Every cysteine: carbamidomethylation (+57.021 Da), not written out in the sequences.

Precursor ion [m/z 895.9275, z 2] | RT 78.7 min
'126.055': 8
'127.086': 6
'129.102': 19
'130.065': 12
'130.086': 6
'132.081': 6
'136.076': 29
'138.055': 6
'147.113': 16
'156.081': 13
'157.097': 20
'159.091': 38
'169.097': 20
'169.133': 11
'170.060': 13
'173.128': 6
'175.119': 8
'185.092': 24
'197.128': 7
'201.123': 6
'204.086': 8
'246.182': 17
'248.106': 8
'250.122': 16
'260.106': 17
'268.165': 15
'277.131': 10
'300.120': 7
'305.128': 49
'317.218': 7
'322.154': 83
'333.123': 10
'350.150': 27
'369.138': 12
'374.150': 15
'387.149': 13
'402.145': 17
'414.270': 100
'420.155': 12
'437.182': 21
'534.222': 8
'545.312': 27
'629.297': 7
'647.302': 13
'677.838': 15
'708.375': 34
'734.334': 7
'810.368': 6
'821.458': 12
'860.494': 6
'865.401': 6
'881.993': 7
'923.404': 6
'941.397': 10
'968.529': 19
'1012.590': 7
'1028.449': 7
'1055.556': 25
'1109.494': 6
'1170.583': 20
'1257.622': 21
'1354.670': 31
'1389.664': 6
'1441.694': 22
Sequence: WYSPSN[Deamidated]SFIYMPAVK (prob. 0.99)
PTMs: deamidation on N6
Elemental formula: C86H119N17O23S
Calculated monoisotopic mass: 1789.8385 Da
Error: +1.1 ppm
Explained intensity: 66%
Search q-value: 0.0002
Species: Dreissena polymorpha
Neutral mass: 1789.840 Da
Peak identities: y1-H2O (129.102), y1-NH3 (130.086), Y immonium (136.076), y1 (147.113), internal SP-CO (157.097), W immonium (159.091), internal PA (169.097), internal SP (185.092), y2 (246.182), internal PAV (268.165), internal PSN[Deamidated] (300.120), y3 (317.218), a2 (322.154), b2 (350.150), internal SPSN[Deamidated] (387.149), y4 (414.270), b3 (437.182), internal PSN[Deamidated]SF (534.222), y5 (545.312), internal PSN[Deamidated]SFI (647.302), y12(2+) (677.838), y6 (708.375), y7 (821.458), y8 (968.529), y9 (1055.556), y10 (1170.583), y11 (1257.622), y12 (1354.670), y13 (1441.694)

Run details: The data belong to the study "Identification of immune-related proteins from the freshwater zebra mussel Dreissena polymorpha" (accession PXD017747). organism=Dreissena polymorpha. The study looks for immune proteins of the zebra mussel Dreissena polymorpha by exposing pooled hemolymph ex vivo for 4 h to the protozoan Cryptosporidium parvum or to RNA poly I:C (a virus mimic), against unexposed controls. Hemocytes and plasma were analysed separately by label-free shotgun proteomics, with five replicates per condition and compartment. The protein sample was treated with trypsin for digestion. These spectra were measured on Q Exactive HF.